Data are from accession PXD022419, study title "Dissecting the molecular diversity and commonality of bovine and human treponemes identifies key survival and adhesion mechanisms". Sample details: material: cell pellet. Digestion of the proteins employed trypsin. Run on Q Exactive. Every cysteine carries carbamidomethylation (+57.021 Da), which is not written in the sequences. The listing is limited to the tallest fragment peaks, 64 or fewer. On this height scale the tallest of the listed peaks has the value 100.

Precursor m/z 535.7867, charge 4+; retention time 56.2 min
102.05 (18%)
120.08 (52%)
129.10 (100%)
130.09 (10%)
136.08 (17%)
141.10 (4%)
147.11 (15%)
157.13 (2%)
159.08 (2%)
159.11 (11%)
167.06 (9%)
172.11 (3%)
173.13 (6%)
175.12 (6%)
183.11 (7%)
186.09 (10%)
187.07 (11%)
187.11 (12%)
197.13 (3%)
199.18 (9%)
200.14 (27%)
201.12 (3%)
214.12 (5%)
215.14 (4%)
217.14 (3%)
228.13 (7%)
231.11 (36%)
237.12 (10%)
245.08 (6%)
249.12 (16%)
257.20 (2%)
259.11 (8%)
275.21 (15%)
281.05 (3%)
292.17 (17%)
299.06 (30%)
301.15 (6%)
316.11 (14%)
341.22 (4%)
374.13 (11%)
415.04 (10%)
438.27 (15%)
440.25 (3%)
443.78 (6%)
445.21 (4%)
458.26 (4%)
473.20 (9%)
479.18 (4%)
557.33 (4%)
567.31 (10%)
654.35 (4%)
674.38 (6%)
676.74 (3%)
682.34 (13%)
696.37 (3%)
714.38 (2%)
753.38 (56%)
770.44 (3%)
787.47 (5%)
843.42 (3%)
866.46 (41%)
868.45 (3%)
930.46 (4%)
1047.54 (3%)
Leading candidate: EFDVKIESVNIIADEYKK - 0.90
Mods: none; Molecular formula: C97H154N22O32; Precursor error: +3.6 ppm; Bonds covered: 8 of 17; From protein: IrrE N-terminal-like domain-containing protein (TPHV1_30112, A0A0B7GXA6); Protein positions: 15-32; Stretches of unproven order: E1-V9, N10-I11
Annotation:
147.11: y1
275.21: y2
438.27: y3
567.31: y4
682.34: y5
753.38: y6
866.46: y7
1047.54: b9
129.10: y1-H2O
130.09: y1-NH3
257.20: y2-H2O
259.11: b2-H2O
374.13: b3-H2O
473.20: b4-H2O
301.15: b5-H2O^2
714.38: b6-H2O
843.42: b7-H2O
930.46: b8-H2O
102.05: a1
249.12: a2
159.08: internal AD-CO
159.11: internal SV-CO
187.07: internal AD
187.11: internal SV
200.14: internal NI-CO
214.12: internal VN
228.13: internal NI
245.08: internal DE
292.17: internal YK
316.11: internal ADE
341.22: internal NII
458.26: internal KIES
479.18: internal ADEY
120.08: imm. F
136.08: imm. Y